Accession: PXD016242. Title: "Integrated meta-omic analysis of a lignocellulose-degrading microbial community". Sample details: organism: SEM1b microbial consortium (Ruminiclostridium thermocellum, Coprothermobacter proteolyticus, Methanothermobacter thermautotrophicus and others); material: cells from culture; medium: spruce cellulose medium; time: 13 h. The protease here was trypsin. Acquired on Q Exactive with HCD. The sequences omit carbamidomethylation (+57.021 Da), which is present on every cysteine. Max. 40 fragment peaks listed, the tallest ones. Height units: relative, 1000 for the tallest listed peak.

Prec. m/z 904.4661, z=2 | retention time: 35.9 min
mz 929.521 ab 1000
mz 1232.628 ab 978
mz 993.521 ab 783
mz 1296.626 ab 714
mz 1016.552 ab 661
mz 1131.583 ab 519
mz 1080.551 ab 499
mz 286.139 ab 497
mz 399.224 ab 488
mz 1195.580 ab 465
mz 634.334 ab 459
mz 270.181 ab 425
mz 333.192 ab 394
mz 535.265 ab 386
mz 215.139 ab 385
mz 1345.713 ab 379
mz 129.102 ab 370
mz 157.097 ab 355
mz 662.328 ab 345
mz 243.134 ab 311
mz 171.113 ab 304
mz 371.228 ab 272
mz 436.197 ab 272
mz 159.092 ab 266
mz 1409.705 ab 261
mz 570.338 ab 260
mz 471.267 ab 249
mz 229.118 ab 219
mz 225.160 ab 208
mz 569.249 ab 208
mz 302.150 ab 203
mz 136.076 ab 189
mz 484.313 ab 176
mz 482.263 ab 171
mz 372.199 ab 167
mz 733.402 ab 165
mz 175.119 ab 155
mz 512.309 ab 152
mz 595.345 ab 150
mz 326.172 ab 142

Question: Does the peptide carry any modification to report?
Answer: Yes, namely oxidation on M15.

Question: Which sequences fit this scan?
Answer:
  IGVELTDSPYVVVNM[+15.9949]R (near certain, 99%)

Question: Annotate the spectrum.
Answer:
129.102	int. GV-CO
136.076	imm. Y
157.097	int. GV
171.113	b(2)
175.119	y(1)
215.139	int. LT
229.118	int. VE
243.134	int. EL
270.181	b(3)
286.139	int. GVE
371.228	a(4)
372.199	y(3)-CH4SO
399.224	b(4)
436.197	y(3)
471.267	y(4)-CH4SO
484.313	a(5)
512.309	b(5)
535.265	y(4)
570.338	y(5)-CH4SO
595.345	b(6)-H2O
634.334	y(5)
733.402	y(6)
929.521	y(8)-CH4SO
993.521	y(8)
1016.552	y(9)-CH4SO
1080.551	y(9)
1131.583	y(10)-CH4SO
1195.580	y(10)
1232.628	y(11)-CH4SO
1296.626	y(11)
1345.713	y(12)-CH4SO
1409.705	y(12)

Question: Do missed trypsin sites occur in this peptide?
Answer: The peptide contains none.